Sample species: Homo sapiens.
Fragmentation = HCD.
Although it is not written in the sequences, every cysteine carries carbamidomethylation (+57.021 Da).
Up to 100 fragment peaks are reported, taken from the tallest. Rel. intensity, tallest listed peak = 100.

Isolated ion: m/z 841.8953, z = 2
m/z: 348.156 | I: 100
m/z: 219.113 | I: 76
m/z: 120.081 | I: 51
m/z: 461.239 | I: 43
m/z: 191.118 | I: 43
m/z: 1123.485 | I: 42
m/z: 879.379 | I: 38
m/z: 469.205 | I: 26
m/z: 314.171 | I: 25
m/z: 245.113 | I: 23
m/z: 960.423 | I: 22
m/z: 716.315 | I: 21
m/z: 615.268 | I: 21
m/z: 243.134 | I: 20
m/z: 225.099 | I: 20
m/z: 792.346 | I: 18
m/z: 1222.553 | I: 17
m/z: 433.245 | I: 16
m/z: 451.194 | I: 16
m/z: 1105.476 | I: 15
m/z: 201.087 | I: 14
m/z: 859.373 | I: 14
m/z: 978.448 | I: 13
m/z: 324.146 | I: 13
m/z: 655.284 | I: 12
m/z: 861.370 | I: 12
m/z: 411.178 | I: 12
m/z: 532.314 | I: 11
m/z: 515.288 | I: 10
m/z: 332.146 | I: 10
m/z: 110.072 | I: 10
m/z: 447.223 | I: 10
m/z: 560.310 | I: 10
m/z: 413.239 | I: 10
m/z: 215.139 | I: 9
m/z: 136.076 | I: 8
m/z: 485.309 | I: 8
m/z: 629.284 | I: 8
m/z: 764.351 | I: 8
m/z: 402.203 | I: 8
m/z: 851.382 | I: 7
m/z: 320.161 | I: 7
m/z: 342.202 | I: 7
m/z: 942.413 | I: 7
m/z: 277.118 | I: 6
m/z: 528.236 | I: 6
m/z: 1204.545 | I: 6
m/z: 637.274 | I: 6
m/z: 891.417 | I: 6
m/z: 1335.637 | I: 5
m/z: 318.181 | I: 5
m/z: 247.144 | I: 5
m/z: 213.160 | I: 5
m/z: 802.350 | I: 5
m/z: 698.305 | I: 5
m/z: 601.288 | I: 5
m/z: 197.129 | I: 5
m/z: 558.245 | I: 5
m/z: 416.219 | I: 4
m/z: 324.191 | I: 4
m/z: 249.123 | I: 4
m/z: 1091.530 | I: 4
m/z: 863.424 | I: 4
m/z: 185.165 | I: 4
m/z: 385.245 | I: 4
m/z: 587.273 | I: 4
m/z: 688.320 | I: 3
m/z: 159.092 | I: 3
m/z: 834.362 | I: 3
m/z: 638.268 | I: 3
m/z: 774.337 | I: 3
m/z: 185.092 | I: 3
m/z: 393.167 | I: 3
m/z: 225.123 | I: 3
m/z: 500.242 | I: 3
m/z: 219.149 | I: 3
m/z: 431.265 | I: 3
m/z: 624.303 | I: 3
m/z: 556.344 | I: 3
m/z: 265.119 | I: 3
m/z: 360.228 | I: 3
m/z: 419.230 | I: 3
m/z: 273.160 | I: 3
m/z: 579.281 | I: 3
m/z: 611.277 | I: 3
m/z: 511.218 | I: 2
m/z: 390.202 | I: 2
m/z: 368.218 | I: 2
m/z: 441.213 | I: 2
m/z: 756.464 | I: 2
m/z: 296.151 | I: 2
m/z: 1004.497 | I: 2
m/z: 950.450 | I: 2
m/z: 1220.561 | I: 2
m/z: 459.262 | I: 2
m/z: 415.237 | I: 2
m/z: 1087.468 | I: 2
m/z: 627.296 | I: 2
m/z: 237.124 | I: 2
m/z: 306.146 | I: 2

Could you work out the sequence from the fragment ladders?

Precursor (2+) at m/z 841.8953: neutral mass 1681.776 Da.

From the C-terminus, the y series, with water plus one proton (19.018) as its origin:
y2 245.113: +226.095 = a mass that would fit E + P
y3 332.146: +87.033 = S
y4 469.205: +137.059 = H
y5 655.284: +186.079 = W
y6 802.350: +147.066 = F
y7 859.373: +57.023 = G
y8 960.423: +101.050 = T
y9 1123.485: +163.062 = Y
y10 1222.553: +99.068 = V
y11 1335.637: +113.084 = L/I
Step from the final y ion to the whole peptide (MH+): 347.15 = residues left unassigned

The b ions, taken from the N-terminus, build up from a proton (1.007):
b2 219.113: +218.106 = a mass that would fit A + F
b3 348.156: +129.043 = E
b4 461.239: +113.083 = L/I
b5 560.310: +99.071 = V

Combined: <gap 218.106>ELVYTGFWHS<gap 226.095>. These steps give only the mass of each gap. Mass does not tell L from I, so L stands for either.

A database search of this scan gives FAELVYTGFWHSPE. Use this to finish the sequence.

Gap 218.106 -> FA (218.106)
Gap 226.095 -> PE (226.095)
Total: 1681.778 Da calculated, 1681.776 Da from the precursor.

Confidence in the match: 0.99
Ion assignments: 110.07 = immonium H | 120.08 = immonium F | 136.08 = immonium Y | 159.09 = immonium W | 185.09 = int SP | 185.17 = int LV-28 | 191.12 = a2 | 201.09 = int AE | 213.16 = int LV | 215.14 = int EL-28 | 219.11 = b2 | 225.10 = int HS | 225.12 = int EL-18 | 237.12 = int YT-28 | 243.13 = int EL | 245.11 = y2 | 265.12 = int YT | 296.15 = int WH-28 | 306.15 = int TGF | 314.17 = int AEL | 320.16 = a3 | 324.15 = int WH | 324.19 = int ELV-18 | 332.15 = y3 | 342.20 = int ELV | 348.16 = b3 | 393.17 = int WHS-18 | 411.18 = int WHS | 413.24 = int AELV | 433.25 = a4 | 451.19 = y4-18 | 461.24 = b4 | 469.21 = y4 | 528.24 = int GFWH | 532.31 = a5 | 558.25 = int FWHS | 560.31 = b5 | 637.27 = y5-18 | 655.28 = y5 | 802.35 = y6 | 859.37 = y7 | 863.42 = b8-18 | 942.41 = y8-18 | 960.42 = y8 | 1105.48 = y9-18 | 1123.49 = y9 | 1204.55 = y10-18 | 1222.55 = y10 | 1335.64 = y11